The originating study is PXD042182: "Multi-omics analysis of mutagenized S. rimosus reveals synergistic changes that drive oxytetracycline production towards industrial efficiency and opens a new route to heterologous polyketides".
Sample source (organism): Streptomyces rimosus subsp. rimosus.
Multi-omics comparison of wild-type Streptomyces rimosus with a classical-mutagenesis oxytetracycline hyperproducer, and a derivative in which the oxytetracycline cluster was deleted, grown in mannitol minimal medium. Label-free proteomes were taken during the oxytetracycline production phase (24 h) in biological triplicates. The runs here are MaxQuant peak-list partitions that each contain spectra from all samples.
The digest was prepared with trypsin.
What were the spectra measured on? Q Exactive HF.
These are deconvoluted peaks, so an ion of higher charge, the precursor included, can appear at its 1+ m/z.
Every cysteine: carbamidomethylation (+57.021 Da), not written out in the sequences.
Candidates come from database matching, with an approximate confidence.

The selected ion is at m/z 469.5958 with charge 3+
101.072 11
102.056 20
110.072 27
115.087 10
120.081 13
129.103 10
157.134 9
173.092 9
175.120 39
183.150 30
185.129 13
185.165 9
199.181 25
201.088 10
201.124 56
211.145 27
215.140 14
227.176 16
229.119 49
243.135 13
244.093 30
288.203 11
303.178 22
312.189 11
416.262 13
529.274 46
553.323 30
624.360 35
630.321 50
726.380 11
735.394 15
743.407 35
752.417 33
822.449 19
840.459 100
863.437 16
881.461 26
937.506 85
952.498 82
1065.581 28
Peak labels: 101.072 [immonium Q], 102.056 [immonium E], 110.072 [immonium H], 157.134 [internal-LA-CO], 173.092 [internal-AE-CO], 175.120 [y1], 185.129 [internal-LA], 199.181 [internal-LL-CO], 201.088 [internal-AE], 201.124 [a2], 215.140 [internal-EL-CO], 227.176 [internal-LL], 229.119 [b2], 243.135 [internal-EL], 288.203 [y2], 416.262 [y3], 553.323 [y4], 624.360 [y5], 735.394 [y6-NH3], 752.417 [y6], 881.461 [y7], 952.498 [y8], 1065.581 [y9]
Best candidate: VELLAEQAHQLR (0.99)
Molecular formula: C61H103N19O19
Monoisotopic mass: 1405.7678 Da
Error: -1.6 ppm
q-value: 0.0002
Source protein: 1-deoxy-D-xylulose 5-phosphate reductoisomerase (dxr, A0ABY3YXB5)
Position in protein: 66-77
Stretches of unproven order: V1-E2